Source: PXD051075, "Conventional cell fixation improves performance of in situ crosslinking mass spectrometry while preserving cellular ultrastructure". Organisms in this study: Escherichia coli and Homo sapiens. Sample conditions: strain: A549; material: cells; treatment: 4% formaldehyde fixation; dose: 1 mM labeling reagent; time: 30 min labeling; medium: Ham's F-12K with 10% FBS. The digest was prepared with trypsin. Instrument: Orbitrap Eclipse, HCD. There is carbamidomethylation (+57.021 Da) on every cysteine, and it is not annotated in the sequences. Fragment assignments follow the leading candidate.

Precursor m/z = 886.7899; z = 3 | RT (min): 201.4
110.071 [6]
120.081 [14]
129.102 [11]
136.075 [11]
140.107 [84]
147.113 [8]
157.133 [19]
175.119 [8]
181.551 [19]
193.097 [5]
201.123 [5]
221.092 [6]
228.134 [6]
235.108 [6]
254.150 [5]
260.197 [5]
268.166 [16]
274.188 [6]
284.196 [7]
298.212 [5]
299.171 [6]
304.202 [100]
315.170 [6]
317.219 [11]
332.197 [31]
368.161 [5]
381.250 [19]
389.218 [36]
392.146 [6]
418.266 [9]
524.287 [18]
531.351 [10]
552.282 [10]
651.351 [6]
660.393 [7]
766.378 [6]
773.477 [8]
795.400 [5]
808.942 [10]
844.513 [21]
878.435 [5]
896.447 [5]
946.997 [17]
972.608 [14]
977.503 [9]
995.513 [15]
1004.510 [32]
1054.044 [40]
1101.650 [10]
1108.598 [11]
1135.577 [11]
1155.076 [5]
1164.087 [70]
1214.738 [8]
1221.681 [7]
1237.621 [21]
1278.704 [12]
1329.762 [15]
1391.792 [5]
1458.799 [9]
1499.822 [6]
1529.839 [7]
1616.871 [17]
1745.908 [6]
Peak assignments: 147.113: y1 +K | 260.197: y2 +L | 317.219: y3 +G | 418.266: y4 +T | 531.351: y5 +L | 660.393: y6 +E | 773.477: y7 +L | 844.513: y8 +A | 972.608: y9 +K | 1101.650: y10 +E | 1214.738: y11 +L | 1329.762: y12 +D | 1458.799: y13 +E | 1529.839: y14 +A | 1616.871: y15 +S | 808.942: y15²⁺ | 1745.908: y16 +E | 946.997: y17²⁺ +F | 1004.510: y18²⁺ +D | 1054.044: y19²⁺ +V | 1135.577: y20²⁺ +Y | 1164.087: y21²⁺ +G | 1237.621: y22²⁺ +F | 332.197: b2 +K(prop)F | 389.218: b3 +G | 552.282: b4 +Y | 651.351: b5 +V | 766.378: b6 +D | 129.102: y1-H2O | 201.123: y4-NH3²⁺ | 995.513: y18-H2O²⁺ | 1155.076: y21-H2O²⁺ | 315.170: b2-NH3 | 157.133: a1 | 304.202: a2 | 524.287: a4 | 193.097: internal GY-CO | 221.092: internal GY | 368.161: internal FGY | 392.146: internal DFE | 120.081: F immonium | 136.075: Y immonium
Proposed peptide: K(prop)FGYVDFESAEDLEKALELTGLK (90%)
PTMs: propionylation on K1
Chemical formula: C122H188N26O40
Mass error: +0.1 ppm
Explained intensity: 73%
Backbone bonds with an ion: 22 of 22
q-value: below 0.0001
From protein: Nucleolin (NCL, P19338)
Location: 348-370
Species: Homo sapiens